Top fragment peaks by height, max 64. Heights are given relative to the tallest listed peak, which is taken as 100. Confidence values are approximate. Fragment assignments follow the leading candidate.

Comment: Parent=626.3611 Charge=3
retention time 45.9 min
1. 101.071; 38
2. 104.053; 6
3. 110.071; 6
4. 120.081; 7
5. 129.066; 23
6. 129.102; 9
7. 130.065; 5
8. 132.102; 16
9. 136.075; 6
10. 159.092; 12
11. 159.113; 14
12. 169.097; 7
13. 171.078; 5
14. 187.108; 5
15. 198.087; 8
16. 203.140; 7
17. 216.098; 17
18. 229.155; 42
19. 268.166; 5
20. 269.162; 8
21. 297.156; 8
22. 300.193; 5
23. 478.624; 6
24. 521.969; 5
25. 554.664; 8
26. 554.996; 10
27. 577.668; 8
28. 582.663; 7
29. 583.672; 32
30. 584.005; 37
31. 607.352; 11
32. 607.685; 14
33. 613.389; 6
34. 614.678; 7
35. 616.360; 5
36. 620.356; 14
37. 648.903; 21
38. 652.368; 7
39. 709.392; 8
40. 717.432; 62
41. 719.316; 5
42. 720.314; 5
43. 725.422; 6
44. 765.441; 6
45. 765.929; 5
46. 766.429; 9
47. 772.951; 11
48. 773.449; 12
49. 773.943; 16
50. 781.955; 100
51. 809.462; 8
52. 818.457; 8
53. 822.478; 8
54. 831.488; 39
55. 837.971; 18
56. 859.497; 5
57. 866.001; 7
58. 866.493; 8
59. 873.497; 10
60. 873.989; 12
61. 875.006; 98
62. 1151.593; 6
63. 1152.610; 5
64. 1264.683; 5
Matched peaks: 132.102 y1, 203.140 y2, 613.389 y10²⁺, 648.903 y11²⁺, 717.432 y12²⁺, 781.955 y13²⁺, 831.488 y14²⁺, 554.664 y14³⁺, 875.006 y15²⁺, 583.672 y15³⁺, 607.352 y16³⁺, 129.066 b2, 216.098 b3, 773.449 b14²⁺, 837.971 b15²⁺, 772.951 y13-H2O²⁺, 822.478 y14-H2O²⁺, 866.001 y15-H2O²⁺, 866.493 y15-NH3²⁺, 198.087 b3-H2O, 297.156 b4-H2O, 101.071 a2, 620.356 p-H2O³⁺, 159.113 internal SV-CO, 169.097 internal SV-H2O, 187.108 internal SV, 110.071 H immonium, 554.996 y14³⁺+i, 584.005 y15³⁺+i, 607.685 y16³⁺+i
Call: GASVEHAERLIRLLEAL (99%)
Calculated mass: 1876.0530 Da; Precursor mass error: +4.5 ppm; Explained intensity: 71%; Cleavages seen: 10 of 16; Protein match: NAD(P)H dehydrogenase (Quinone) (Amuc_1809, B2UN16); Protein positions: 169-185; Protein's organism: Akkermansia muciniphila; Observed mass: 1876.061 Da; Order taken from the database: E8-L14

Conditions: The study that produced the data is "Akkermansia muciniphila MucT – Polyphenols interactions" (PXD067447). The biological material was derived from Akkermansia muciniphila ATCC BAA-835. The protease here was trypsin. MS/MS on Orbitrap Exploris 480, fragmentation by HCD.